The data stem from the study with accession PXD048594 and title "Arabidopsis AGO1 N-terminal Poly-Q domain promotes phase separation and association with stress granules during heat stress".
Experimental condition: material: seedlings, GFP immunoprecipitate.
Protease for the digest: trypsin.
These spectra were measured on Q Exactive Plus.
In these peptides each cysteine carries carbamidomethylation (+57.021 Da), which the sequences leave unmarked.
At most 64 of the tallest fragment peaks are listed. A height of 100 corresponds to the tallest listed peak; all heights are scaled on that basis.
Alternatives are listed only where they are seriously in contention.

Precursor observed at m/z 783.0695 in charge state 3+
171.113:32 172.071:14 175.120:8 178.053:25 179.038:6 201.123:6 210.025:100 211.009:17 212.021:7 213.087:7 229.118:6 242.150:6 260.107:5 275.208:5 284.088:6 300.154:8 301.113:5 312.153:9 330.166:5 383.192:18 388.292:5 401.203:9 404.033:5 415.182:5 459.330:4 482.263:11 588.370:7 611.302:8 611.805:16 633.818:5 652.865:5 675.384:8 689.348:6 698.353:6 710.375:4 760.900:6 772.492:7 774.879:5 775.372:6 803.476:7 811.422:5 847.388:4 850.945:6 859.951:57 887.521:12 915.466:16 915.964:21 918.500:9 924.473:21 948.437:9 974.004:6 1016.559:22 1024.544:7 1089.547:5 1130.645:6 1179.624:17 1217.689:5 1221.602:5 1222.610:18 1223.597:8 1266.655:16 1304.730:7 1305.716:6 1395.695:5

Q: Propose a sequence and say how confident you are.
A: AVETVEPTTDSSIVDKSVNSIR
Chance of being right: 99%

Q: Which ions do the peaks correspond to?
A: 171.113 -> b2 | 175.120 -> y1 | 201.123 -> internal TV | 229.118 -> internal VE | 300.154 -> b3 | 312.153 -> internal VET-18 | 330.166 -> internal VET | 383.192 -> b4-18 | 401.203 -> b4 | 415.182 -> internal PTTD | 482.263 -> b5-18 | 611.302 -> b6-18 | 652.865 -> y12^2 | 675.384 -> y6 | 710.375 -> y13^2 | 760.900 -> y14^2 | 803.476 -> y7 | 811.422 -> y15^2 | 850.945 -> y16-18^2 | 859.951 -> y16^2 | 915.466 -> y17-18^2 | 915.964 -> y17-17^2 | 918.500 -> y8 | 924.473 -> y17^2 | 974.004 -> y18^2 | 1130.645 -> y10 | 1217.689 -> y11 | 1304.730 -> y12

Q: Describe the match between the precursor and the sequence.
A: The mass error is -2.0 ppm, as the calculated m/z is 783.0711.

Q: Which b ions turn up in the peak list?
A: b2, b3 and b4.